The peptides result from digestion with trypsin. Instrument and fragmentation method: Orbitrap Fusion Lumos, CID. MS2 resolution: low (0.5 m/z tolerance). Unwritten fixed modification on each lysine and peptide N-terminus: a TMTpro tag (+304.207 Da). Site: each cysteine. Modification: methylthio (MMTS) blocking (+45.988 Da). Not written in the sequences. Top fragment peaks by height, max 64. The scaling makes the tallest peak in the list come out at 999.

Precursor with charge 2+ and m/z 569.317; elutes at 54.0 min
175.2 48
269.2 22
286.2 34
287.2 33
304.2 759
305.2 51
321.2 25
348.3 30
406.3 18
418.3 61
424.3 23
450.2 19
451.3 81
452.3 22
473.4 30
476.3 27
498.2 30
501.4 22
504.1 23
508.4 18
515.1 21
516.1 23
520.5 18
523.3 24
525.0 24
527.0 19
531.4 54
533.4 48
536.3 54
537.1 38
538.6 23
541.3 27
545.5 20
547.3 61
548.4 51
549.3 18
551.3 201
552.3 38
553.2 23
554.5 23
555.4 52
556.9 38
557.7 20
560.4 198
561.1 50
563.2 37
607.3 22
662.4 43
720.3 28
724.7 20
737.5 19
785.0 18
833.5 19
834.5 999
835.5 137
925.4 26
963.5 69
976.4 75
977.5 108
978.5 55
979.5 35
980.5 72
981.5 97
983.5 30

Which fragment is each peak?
{"y1": 175.2, "y2": 304.2, "y4": 476.3, "y5": 607.3, "y6": 720.3, "b1": 418.3, "b2": 531.4, "b3": 662.4, "b5": 834.5, "b6": 963.5, "y2-H2O": 286.2, "p-H2O²⁺": 560.4, "b5 13C": 835.5}

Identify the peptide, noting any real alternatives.
#1 LLMGDER	good

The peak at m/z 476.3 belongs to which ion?
Identity of m/z 476.3: y4 - the last 4 residues (GDER), charge 1+.

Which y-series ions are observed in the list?
y1, y2, y4, y5 and y6.

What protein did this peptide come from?
Corepressor interacting with RBPJ 1 (CIR1, Q86X95), residues 57 to 63.

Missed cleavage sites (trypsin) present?
There are none.